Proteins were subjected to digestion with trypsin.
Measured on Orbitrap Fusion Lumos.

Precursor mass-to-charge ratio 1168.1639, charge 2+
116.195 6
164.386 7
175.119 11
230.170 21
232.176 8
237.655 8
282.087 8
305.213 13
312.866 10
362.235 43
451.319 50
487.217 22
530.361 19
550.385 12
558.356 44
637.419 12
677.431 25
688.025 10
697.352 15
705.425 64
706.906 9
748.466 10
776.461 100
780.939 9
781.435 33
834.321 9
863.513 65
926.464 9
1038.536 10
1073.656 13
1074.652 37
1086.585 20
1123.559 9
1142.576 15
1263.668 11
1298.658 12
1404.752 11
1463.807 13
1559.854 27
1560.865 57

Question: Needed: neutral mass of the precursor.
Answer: It is 2334.313 Da, since (m/z − 1.00728) × 2 gives that value.

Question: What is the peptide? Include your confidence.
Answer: {"(+304.21)-GPVFAPPYEPLPESVK(+304.21)": "99%"}

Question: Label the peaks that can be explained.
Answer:
- b5, 776.46
- y5, 863.51
- b4, 705.43
- y1, 451.32
- b3, 558.36
- b1, 362.24
- y11, 1559.85
- a4, 677.43
- internal-PPYE, 487.22
- a3, 530.36
- internal-PPYEPL, 697.35
- y7, 1073.66
- whole tag, 305.21
- y2, 550.39
- y3, 637.42
- a5, 748.47

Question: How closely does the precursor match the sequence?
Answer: The error is +0.5 ppm, given a calculated m/z of 1168.1633.